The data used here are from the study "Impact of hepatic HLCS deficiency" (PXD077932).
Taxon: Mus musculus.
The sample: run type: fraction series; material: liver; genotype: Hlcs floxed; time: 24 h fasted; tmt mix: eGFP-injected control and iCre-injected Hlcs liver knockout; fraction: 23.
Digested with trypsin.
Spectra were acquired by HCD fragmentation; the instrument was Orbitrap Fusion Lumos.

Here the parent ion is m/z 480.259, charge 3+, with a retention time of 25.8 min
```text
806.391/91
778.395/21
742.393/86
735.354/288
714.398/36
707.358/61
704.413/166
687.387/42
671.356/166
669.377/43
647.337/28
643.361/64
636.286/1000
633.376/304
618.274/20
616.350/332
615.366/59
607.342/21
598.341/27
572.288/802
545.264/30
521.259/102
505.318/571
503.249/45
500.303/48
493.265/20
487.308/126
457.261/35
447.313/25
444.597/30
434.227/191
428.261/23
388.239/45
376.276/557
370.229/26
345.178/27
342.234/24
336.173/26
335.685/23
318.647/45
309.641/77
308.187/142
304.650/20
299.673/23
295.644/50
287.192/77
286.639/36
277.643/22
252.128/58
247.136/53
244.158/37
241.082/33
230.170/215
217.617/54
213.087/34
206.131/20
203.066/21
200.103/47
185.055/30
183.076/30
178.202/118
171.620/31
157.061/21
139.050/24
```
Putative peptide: (tmt)-GM(ox)SDVAQEK(tmt) 99%
Modifications: a TMT 6/10/11-plex tag on the N-terminus, oxidation on M2 and a TMT 6/10/11-plex tag on K9; Calculated mass: 1437.7539 Da; Intensity explained: 82%; Bonds covered: 8 of 8; Source protein: Protein flightless-1 homolog (Flii, Q9JJ28); Protein's organism: Mus musculus; Order not fixed by the main ion series: none
Matched peaks: 185.055 -> internal SD-H2O, 200.103 -> internal AQ, 203.066 -> internal SD, 230.170 -> whole tag, 244.158 -> y2-H2O++, 287.192 -> b1, 308.187 -> y3-H2O++, 370.229 -> b2-CH4SO, 376.276 -> y1, 434.227 -> b2, 457.261 -> b3-CH4SO, 487.308 -> y2-H2O, 493.265 -> a3, 503.249 -> b3-H2O, 505.318 -> y2, 521.259 -> b3, 572.288 -> b4-CH4SO, 615.366 -> y3-H2O, 616.350 -> y3-NH3, 618.274 -> b4-H2O, 633.376 -> y3, 636.286 -> b4, 671.356 -> b5-CH4SO, 687.387 -> y4-NH3, 704.413 -> y4, 707.358 -> a5, 735.354 -> b5, 742.393 -> b6-CH4SO, 778.395 -> a6, 806.391 -> b6